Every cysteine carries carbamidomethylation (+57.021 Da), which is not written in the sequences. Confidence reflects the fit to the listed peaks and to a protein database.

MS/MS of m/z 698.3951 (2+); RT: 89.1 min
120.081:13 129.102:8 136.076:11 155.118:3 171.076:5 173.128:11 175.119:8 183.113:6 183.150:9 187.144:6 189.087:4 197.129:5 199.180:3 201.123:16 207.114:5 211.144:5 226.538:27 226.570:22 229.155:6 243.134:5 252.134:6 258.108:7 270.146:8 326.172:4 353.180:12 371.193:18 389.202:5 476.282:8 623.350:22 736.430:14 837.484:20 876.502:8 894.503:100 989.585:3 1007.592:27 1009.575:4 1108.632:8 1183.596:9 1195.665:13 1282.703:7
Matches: {"LSSTIGTIFSTLR": "very high"}
Modifications: none
Molecular formula: C62H106N16O20
Calculated mass: 1394.7769 Da
Mass error: -0.9 ppm
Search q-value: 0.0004
Taxon: Fervidobacterium changbaicum
Observed mass: 1394.776 Da
Annotation: 175.119 = y1+ | 476.282 = y4+ | 623.350 = y5+ | 736.430 = y6+ | 837.484 = y7+ | 894.503 = y8+ | 1007.592 = y9+ | 1108.632 = y10+ | 1195.665 = y11+ | 1282.703 = y12+ | 201.123 = b2+ | 389.202 = b4+ | 876.502 = y8-H2O+ | 989.585 = y9-H2O+ | 183.113 = b2-H2O+ | 270.146 = b3-H2O+ | 371.193 = b4-H2O+ | 173.128 = a2+ | 171.076 = internal ST-H2O | 189.087 = internal ST | 120.081 = immonium F

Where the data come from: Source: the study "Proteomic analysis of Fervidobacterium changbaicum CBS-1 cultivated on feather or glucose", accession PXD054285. This sample is of Fervidobacterium changbaicum origin. Sample conditions: strain: CBS-1; genome: CP026721. Digestion: trypsin. Spectra were acquired on Orbitrap Exploris 480.